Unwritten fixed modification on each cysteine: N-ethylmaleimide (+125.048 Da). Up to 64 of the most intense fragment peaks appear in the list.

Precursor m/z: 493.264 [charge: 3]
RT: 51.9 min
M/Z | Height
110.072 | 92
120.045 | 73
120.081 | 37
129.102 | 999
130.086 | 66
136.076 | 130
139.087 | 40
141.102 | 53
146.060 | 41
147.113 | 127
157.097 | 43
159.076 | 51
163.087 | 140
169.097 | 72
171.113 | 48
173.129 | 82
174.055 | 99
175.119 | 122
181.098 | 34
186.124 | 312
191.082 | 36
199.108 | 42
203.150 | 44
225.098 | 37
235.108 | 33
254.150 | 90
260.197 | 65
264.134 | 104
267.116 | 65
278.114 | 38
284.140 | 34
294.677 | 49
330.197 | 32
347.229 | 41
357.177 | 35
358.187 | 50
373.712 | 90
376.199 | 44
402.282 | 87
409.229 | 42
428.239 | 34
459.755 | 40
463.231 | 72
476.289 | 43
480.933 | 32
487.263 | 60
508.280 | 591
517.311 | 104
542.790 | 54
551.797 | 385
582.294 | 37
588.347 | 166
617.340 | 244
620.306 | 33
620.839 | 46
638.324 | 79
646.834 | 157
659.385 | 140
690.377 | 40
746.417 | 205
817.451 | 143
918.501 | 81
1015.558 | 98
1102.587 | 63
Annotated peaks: 175.119 -> y1, 402.282 -> y3, 517.311 -> y4, 588.347 -> y5, 294.677 -> y5++, 659.385 -> y6, 330.197 -> y6++, 746.417 -> y7, 373.712 -> y7++, 817.451 -> y8, 409.229 -> y8++, 918.501 -> y9, 459.755 -> y9++, 1015.558 -> y10, 508.280 -> y10++, 1102.587 -> y11, 551.797 -> y11++, 646.834 -> y12++, 186.124 -> b2, 376.199 -> b3, 463.231 -> b4, 542.790 -> y11-H2O++, 638.324 -> y12-NH3++, 169.097 -> b2-NH3, 358.187 -> b3-H2O, 487.263 -> precursor-H2O+++, 159.076 -> int AS, 171.113 -> int PT-CO, 181.098 -> int PT-H2O, 199.108 -> int PT, 278.114 -> int W[Trp->Kynurenin]S, 357.177 -> int SPTA
Best candidate: GKW[Trp->Kynurenin]SPTASAADKVR
Probability correct: 90%
Modified residues: oxidation to kynurenine on W3; Molecular formula: C63H104N20O21; Calculated monoisotopic mass: 1476.7685 Da; Bond coverage: 11 of 13; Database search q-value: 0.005; From protein: Staphylococcal nuclease domain-containing protein 1 (Tudor-SN, Q9W0S7); Position in protein: 163-176; Protein's organism: Drosophila melanogaster; Residues whose order the peaks leave open: G1-K2, K12-V13

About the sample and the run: Sample origin: Drosophila melanogaster. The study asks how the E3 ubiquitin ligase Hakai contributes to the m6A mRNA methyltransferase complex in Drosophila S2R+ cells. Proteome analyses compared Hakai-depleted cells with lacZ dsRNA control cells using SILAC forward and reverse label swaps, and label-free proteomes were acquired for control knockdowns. Experimental condition: strain: S2R+; material: cells; genotype: control knockdown (lacZ dsRNA). Digestion: trypsin. For these measurements the instrument was Q Exactive Plus and fragmentation was done by HCD.